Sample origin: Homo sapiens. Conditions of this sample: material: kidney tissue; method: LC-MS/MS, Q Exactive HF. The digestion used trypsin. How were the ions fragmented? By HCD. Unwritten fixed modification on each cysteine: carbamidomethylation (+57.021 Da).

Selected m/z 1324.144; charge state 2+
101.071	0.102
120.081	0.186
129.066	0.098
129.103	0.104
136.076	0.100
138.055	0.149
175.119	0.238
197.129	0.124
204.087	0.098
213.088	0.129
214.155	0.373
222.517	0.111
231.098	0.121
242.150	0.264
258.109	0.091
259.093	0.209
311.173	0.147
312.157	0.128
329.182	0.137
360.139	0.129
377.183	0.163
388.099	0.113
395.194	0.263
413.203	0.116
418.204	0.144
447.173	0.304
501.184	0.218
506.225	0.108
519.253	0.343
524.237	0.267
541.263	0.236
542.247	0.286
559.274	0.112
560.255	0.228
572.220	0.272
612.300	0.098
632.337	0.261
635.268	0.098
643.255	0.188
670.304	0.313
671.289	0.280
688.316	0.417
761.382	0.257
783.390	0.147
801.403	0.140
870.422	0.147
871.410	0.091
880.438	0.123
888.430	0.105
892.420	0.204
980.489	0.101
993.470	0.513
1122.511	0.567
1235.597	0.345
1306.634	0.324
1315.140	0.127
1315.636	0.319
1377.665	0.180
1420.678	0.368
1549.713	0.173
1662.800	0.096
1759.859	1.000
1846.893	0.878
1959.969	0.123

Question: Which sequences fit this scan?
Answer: QISTEEISPLENAIETMELTNER
Confidence in the match: confident, 99%

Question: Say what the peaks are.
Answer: 1759.859 is y15 | 1846.893 is y16 | 1122.511 is y9 | 993.470 is y8 | 688.316 is b6 | 214.155 is a2 | 1420.678 is y12 | 1235.597 is y10 | 519.253 is y4 | 1306.634 is y11 | 1315.636 is p-17^2 | 670.304 is b6-18 | 447.173 is internal STEE | 542.247 is b5-17 | 671.289 is b6-17 | 242.150 is b2 | 632.337 is y5 | 761.382 is y6 | 175.119 is y1 | 541.263 is b5-18 | 259.093 is internal EE | 892.420 is y7 | 1549.713 is y13 | 311.173 is b3-18 | 870.422 is b8-18 | 783.390 is b7-18 | 418.204 is y3 | 801.403 is b7 | 329.182 is b3 | 360.139 is internal TEE | 213.088 is internal TE-18 | 312.157 is b3-17 | 1315.140 is p-18^2 | 880.438 is y15^2 | 1959.969 is y17 | 231.098 is internal TE | 413.203 is b4-17 | 559.274 is b5 | 888.430 is b8 | 101.071 is a1 | 980.489 is y17^2 | 1662.800 is y14 | 871.410 is b8-17

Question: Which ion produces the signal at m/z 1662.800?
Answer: m/z 1662.800, ion y14, the last 14 residues (LENAIETMELTNER), charge 1+.

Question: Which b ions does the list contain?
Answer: b2, b3, b5, b6, b7 and b8.

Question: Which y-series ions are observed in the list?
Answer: y1, y3, y4, y5, y6, y7, y8, y9, y10, y11, y12, y13, y14, y15, y16 and y17.

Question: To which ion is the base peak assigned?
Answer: The m/z 1759.859 peak is y15, meaning the last 15 residues (PLENAIETMELTNER), charge 1+.